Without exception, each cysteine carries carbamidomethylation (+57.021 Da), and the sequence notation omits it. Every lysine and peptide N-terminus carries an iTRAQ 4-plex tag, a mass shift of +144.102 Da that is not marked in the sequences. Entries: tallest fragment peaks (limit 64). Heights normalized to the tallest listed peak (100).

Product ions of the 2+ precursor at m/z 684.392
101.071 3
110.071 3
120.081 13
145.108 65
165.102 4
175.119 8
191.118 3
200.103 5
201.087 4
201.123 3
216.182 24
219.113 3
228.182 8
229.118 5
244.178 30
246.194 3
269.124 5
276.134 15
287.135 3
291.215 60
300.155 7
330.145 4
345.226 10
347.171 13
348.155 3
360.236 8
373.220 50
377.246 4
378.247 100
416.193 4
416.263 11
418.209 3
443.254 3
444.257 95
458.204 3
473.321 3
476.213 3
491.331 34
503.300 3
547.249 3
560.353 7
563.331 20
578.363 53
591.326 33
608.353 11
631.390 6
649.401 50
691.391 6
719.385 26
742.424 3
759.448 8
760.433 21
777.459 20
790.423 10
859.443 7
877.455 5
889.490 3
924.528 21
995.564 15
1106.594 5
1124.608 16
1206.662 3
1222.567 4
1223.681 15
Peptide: VEAFQASLSK (confidence 99%)
PTMs: only the fixed ones | Theoretical neutral mass: 1366.7700 Da | Share of listed intensity explained: 91% | Backbone bonds with an ion: 9 of 9 | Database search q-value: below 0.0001 | Protein: Phosphoglycerate kinase 2 (Pgk2, P09041) | Position in protein: 147-156 | Neutral mass: 1366.769 Da
Fragment ions: y2 378.247; b3 444.257; intact tag 145.108; y1 291.215; y4 578.363; b2 373.220; y5 649.401; y3 491.331; b4 591.326; b1 244.178; b5 719.385; a1 216.182; y6-NH3 760.433; y7 924.528; a4 563.331; y6 777.459; y9 1124.608; y8 995.564; FQ internal 276.134; AFQ internal 347.171; imm. F 120.081; a3 416.263; a2 345.226; b6 790.423; y6-H2O 759.448; y2-H2O 360.236; b7-H2O 859.443; y4-H2O 560.353; y5-H2O 631.390; a5 691.391; QA internal 200.103; QAS-H2O internal 269.124; y9-H2O 1106.594; b7 877.455; EAF-H2O internal 330.145; EA internal 201.087; imm. Q 101.071; QAS internal 287.135; AF internal 219.113; y3-H2O 473.321; AF-CO internal 191.118; SL internal 201.123; EAF internal 348.155; EAFQ internal 476.213; AFQA internal 418.209

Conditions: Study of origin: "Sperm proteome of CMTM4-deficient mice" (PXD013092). The biological material was derived from Mus musculus. Recorded for this sample: material: sperm; itraq mix: Cmtm4 knockout and wild type. The digestion used trypsin. Mass spectrometer: Q Exactive.